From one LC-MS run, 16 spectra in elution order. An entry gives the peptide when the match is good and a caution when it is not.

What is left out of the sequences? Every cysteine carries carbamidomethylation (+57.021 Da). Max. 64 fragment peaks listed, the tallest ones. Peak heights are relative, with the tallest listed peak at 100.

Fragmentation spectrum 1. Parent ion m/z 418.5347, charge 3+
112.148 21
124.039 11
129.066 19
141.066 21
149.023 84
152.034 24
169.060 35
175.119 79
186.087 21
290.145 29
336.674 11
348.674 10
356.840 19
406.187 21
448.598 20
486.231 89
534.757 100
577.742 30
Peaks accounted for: y1 175.119, y2 290.145, y5^2 336.674, y8^2 486.231, y9^2 534.757, y9^3 356.840, b2 186.087, b2-17 169.060
Possible peptides:
- GQPPSDRPEDR (confidence 95%)
Error: +2.1 ppm
Bonds covered: 5 of 10
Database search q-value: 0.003
Residues whose order the peaks leave open: G1-Q2, P4-D6, R7-E9

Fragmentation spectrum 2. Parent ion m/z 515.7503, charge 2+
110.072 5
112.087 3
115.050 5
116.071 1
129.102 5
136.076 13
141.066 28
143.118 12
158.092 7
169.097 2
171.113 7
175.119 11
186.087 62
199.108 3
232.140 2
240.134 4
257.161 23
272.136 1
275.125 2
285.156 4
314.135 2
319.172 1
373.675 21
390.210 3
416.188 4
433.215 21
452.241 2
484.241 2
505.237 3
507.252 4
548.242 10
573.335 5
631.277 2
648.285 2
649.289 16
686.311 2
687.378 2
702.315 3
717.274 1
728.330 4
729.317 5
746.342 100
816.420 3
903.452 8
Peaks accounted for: none made
Possible peptides: no peptide assigned

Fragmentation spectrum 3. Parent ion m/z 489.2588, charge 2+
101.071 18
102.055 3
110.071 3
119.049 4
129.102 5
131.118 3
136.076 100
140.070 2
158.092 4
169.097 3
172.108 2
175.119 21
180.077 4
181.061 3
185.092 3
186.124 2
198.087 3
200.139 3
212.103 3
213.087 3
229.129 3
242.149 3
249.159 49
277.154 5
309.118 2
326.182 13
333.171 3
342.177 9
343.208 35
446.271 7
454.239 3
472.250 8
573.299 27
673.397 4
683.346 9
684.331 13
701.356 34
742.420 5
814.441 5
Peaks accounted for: y1 175.119, y3 343.208, y4 472.250, y5 573.299, y6 701.356, y7 814.441, b2 277.154, y1-17 158.092, y2-17 229.129, y3-17 326.182, y4-18 454.239, y6-18 683.346, y6-17 684.331, y6-18^2 342.177, a2 249.159, PA internal 169.097, LQ internal 242.149, imm(Q) 101.071, imm(E) 102.055, imm(Y) 136.076
Possible peptides:
- YLQTEPAR (confidence 98%)
Error: +5.4 ppm
Bonds covered: 6 of 7
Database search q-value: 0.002
Residues whose order the peaks leave open: P6-A7

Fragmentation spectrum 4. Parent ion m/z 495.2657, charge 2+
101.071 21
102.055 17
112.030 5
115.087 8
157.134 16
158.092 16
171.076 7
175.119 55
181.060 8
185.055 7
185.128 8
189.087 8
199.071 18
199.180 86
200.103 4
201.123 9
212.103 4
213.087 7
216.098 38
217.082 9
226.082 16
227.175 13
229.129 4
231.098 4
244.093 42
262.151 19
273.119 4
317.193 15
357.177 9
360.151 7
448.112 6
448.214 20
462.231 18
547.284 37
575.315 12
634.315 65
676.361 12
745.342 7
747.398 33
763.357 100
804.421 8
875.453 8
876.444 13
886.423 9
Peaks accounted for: y1 175.119, y3 317.193, y5 547.284, y7 763.357, y8 876.444, b2 227.175, y1-17 158.092, y2-17 229.129, y7-18 745.342, a2 199.180, SE-28 internal 189.087, SE-18 internal 199.071, IS internal 201.123, ET-18 internal 213.087, SE internal 217.082, ET internal 231.098, imm(E) 102.055
Possible peptides:
- LISETEAAR (confidence 80%)
- none of these (confidence 20%)
Likely interfering peptide: IAQTIAESR, charge 2, m/z 494.78; its peaks: b2 185.128, y2 262.151, y4 462.231, y5 575.315, y6 676.361, y7 804.421, y8 875.453

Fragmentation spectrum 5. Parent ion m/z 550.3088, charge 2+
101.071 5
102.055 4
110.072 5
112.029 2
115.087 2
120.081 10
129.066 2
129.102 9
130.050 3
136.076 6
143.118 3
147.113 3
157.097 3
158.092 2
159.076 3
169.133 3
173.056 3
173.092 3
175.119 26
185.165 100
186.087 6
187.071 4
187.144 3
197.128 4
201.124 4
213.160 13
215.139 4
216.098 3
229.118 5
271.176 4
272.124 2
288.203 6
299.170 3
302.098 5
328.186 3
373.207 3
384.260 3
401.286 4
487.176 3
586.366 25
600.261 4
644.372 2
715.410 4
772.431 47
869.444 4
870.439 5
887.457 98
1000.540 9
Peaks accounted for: none made
Possible peptides: no reliable match

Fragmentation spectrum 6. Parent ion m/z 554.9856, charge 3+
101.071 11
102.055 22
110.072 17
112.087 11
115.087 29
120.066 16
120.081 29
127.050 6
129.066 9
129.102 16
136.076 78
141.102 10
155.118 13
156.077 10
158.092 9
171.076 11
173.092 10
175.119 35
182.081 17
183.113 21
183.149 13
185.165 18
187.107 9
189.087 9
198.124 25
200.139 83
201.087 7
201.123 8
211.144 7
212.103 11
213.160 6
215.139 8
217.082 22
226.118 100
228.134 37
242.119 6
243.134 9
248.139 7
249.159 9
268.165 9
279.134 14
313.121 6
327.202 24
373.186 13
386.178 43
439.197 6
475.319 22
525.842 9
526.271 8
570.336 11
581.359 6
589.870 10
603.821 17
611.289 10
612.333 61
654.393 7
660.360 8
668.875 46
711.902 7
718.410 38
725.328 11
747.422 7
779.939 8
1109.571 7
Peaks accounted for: y1 175.119, y5 570.336, y11^2 612.333, y12^2 668.875, y13^2 718.410, b2 228.134, b3 327.202, y1-17 158.092, y10-17 1109.571, y11-17^2 603.821, y12-17^2 660.360, a2 200.139, imm(Q) 101.071, imm(R-17) 112.087
Possible peptides:
- NLVLPNGQTRPLNAR (confidence 90%)
Error: +1.5 ppm
Bonds covered: 5 of 14
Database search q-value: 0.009
Residues whose order the peaks leave open: N1-L2, P5-R10, P11-A14

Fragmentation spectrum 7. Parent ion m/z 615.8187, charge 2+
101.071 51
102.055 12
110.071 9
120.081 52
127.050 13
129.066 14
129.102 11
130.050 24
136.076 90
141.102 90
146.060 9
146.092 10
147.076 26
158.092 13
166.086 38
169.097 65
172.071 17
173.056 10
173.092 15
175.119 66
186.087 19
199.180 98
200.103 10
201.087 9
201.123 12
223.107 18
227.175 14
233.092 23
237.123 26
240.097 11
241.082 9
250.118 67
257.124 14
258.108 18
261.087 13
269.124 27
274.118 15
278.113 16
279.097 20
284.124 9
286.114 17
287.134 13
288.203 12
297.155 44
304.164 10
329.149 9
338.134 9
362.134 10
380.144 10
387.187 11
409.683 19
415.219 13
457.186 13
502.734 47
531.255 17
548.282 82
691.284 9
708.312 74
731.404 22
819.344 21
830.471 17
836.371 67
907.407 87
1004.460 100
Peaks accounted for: y1 175.119, y2 304.164, y4 548.282, y5 708.312, y6 836.371, y7 907.407, y8 1004.460, y8^2 502.734, b2 227.175, y1-17 158.092, y2-17 287.134, y4-17 531.255, y5-17 691.284, y6-17 819.344, y6-18^2 409.683, a2 199.180, PA-28 internal 141.102, PA internal 169.097, AQ internal 200.103, PAQ internal 297.155, PAQC internal 457.186, imm(Q) 101.071, imm(E) 102.055, imm(F) 120.081
Possible peptides:
- LIPAQCPFER (confidence 99%)
Error: +0.1 ppm
Bonds covered: 7 of 9
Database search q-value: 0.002
Residues whose order the peaks leave open: P7-F8

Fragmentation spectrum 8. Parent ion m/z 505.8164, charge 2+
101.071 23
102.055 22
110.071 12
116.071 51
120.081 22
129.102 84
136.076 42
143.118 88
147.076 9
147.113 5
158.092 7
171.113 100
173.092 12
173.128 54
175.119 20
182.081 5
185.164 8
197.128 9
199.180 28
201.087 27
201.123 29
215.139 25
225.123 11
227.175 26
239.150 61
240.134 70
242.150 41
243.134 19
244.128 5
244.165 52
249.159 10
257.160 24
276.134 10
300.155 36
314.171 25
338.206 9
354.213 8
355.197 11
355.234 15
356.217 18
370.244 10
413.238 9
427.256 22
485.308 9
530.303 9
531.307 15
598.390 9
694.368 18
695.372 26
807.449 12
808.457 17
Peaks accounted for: y1 116.071, y2 244.165, y4 485.308, y5 598.390, b2 171.113, b3 300.155, b4 413.238, y3-18 354.213, y3-17 355.197, a2 143.118, AEL internal 314.171, ELL-18 internal 338.206, LIQ internal 355.234, ELL internal 356.217, IQK internal 370.244, AELL internal 427.256, imm(Q) 101.071, imm(E) 102.055
Possible peptides:
- VAELLIQKP (confidence 85%)
- none of these (confidence 15%)
Error: +1.1 ppm
Bonds covered: 6 of 8
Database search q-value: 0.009
Residues whose order the peaks leave open: V1-A2, I6-Q7

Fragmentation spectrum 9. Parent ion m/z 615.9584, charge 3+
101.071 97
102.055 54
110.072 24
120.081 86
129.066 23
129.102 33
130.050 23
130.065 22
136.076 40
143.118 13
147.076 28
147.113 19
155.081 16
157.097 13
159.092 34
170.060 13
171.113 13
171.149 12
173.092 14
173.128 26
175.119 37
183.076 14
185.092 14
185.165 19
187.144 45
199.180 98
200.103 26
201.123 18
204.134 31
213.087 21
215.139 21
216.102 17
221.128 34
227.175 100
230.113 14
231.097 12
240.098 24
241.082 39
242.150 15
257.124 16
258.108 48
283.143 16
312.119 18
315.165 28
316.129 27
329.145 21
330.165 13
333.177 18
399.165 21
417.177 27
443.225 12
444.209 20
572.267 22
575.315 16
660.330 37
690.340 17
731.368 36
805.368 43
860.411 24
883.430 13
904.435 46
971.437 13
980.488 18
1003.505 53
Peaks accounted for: y1 147.113, y2 204.134, y3 333.177, y6 660.330, y7 731.368, y8 860.411, b2 316.129, b3 417.177, y1-18 129.102, y3-18 315.165, y4-18 443.225, y4-17 444.209, y5-17 572.267, y9-17 971.437, b3-18 399.165, QEA internal 329.145, imm(Q) 101.071, imm(E) 102.055, imm(W) 159.092
Possible peptides:
- WETIQEAQEAAQQEGK (confidence 99%)
Error: -0.4 ppm
Bonds covered: 8 of 15
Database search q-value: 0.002
Residues whose order the peaks leave open: W1-E2, I4-Q8, A11-Q13
Likely interfering peptide: ILVVDDEASIR, charge 2, m/z 615.34; its peaks: y1 175.119, b2 227.175, y5 575.315, y6 690.340, y7 805.368, y8 904.435, y9 1003.505

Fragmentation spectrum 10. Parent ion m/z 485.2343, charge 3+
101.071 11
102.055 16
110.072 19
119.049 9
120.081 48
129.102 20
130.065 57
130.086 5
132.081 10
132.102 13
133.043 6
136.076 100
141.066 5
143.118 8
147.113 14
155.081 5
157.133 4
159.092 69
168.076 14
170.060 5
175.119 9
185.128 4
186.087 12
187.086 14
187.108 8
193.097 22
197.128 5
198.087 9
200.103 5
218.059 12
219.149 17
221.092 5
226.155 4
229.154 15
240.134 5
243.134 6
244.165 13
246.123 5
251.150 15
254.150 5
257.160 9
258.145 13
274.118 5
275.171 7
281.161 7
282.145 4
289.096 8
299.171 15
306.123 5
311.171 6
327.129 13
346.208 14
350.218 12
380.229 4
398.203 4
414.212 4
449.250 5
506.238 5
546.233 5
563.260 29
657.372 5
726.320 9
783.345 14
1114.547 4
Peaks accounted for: none made
Possible peptides: no confident match

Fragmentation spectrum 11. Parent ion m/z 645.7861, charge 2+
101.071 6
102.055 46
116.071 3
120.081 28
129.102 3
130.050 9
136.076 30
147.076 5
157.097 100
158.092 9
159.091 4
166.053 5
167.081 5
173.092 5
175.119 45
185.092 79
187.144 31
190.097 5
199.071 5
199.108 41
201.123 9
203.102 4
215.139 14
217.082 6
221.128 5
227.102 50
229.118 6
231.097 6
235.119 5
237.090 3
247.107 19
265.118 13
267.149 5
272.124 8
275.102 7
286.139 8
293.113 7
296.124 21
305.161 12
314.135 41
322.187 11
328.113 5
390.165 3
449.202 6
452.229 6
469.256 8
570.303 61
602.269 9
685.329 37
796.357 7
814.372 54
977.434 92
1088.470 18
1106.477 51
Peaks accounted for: none made
Possible peptides: not identified

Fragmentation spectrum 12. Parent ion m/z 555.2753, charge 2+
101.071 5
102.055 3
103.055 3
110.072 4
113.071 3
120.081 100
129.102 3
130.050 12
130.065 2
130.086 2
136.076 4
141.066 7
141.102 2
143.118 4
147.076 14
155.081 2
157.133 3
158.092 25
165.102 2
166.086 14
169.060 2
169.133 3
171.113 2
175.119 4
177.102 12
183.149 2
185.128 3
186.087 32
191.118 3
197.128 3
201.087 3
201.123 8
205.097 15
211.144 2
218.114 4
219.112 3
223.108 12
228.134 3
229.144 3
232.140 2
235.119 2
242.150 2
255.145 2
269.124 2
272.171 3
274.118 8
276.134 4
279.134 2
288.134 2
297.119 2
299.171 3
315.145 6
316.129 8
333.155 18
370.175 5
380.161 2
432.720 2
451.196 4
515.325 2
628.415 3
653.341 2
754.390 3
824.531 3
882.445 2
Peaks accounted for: none made
Possible peptides: not identified

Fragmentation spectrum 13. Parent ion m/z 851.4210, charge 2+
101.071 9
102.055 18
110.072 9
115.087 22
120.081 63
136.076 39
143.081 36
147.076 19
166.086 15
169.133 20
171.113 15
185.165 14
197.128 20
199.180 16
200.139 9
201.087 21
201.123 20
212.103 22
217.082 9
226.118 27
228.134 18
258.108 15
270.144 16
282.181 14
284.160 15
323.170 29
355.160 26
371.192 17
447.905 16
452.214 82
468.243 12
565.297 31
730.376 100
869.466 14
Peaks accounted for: none made
Possible peptides: not identified

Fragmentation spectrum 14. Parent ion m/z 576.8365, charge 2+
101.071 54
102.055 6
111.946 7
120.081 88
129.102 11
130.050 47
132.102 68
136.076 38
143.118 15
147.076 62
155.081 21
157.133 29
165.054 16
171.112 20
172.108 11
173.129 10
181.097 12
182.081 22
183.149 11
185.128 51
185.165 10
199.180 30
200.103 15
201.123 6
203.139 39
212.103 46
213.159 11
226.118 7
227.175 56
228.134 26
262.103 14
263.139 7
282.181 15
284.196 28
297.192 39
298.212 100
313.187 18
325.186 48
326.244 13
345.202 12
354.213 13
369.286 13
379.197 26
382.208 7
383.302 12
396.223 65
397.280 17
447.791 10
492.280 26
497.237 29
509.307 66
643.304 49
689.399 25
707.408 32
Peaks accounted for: none made
Possible peptides: unknown

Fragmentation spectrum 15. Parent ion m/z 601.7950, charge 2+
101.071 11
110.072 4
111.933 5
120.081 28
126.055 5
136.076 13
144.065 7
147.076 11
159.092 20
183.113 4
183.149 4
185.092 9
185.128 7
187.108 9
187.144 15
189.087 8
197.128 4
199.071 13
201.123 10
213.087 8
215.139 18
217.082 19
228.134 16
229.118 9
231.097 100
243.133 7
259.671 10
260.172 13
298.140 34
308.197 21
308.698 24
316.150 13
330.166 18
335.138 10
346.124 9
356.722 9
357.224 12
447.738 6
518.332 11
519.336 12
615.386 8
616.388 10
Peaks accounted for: none made
Possible peptides: unassigned

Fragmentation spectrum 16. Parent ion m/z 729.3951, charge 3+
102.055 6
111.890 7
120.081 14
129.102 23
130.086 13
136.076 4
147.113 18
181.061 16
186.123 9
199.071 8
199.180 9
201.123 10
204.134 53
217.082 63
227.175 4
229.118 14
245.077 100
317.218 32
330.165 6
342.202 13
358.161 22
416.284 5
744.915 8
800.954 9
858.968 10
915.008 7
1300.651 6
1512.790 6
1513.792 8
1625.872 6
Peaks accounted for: y1 147.113, y2 204.134, y3 317.218, y4 416.284, y14^2 800.954, y16^2 915.008, b2 245.077, b3 358.161, y1-18 129.102, y1-17 130.086, y2-18 186.123, a2 217.082, a3 330.165, IL-28 internal 199.180, SL internal 201.123, IL internal 227.175, LD internal 229.118, ILD internal 342.202, imm(E) 102.055, imm(F) 120.081
Possible peptides:
- DEILDILFNRPEDSLVLGK (confidence 90%)
Error: +0.2 ppm
Bonds covered: 7 of 18
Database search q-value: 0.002
Residues whose order the peaks leave open: D1-E2, L4-D5, I6-L15

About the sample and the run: The sample was prepared from Synechococcus elongatus PCC 7942 = FACHB-805. Experimental condition: strain: PCC 7942; material: isolated thylakoid membranes; genotype: wild type; medium: BG11; treatment: growth light (40 µmol photons m-2 s-1); time: 14 days. Proteins were subjected to digestion with trypsin. Measurements were performed with Q Exactive as the instrument.